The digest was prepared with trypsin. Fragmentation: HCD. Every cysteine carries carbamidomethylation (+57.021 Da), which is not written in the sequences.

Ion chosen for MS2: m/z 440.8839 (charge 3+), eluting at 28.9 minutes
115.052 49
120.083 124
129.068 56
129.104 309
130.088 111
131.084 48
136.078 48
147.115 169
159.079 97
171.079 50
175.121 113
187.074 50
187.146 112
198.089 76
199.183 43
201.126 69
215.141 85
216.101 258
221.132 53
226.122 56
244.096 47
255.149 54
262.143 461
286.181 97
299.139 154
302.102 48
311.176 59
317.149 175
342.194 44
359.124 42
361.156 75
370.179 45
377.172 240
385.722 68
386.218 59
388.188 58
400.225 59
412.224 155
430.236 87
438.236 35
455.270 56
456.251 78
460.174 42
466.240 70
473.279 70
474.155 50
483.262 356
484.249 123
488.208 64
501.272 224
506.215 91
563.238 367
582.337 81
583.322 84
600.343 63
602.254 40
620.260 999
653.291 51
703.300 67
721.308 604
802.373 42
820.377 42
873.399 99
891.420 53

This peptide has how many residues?
A total of 13 residues.

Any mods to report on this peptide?
No modifications to list.

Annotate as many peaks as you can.
mz,ion
115.05,internal GG
129.10,y1-18
130.09,y1-17
131.08,internal TG-28
147.12,y1
159.08,internal TG
187.07,internal GE
187.15,internal TL-28
198.09,b2-18
201.13,internal VT
215.14,internal TL
216.10,b2
244.10,internal GGE
262.14,y2
286.18,internal TLA
299.14,b3-18
302.10,internal GED
317.15,b3
359.12,internal GGED
361.16,y7^2
377.17,y3
400.23,internal NTLA
412.22,b4-18
430.24,b4
473.28,a5
483.26,b5-18
484.25,b5-17
488.21,y4-18
501.27,b5
506.22,y4
563.24,y5
582.34,b6-18
583.32,b6-17
600.34,b6
602.25,y6-18
620.26,y6
703.30,y7-18
721.31,y7
802.37,y8-18
820.38,y8
873.40,y9-18
891.42,y9

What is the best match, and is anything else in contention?
1) TNTLAVTGGEDDK	99%

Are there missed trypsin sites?
No.

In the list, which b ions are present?
b2, b3, b4, b5 and b6.

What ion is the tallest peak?
At m/z 620.260: y6, corresponding to the last 6 residues (GGEDDK), charge 1+.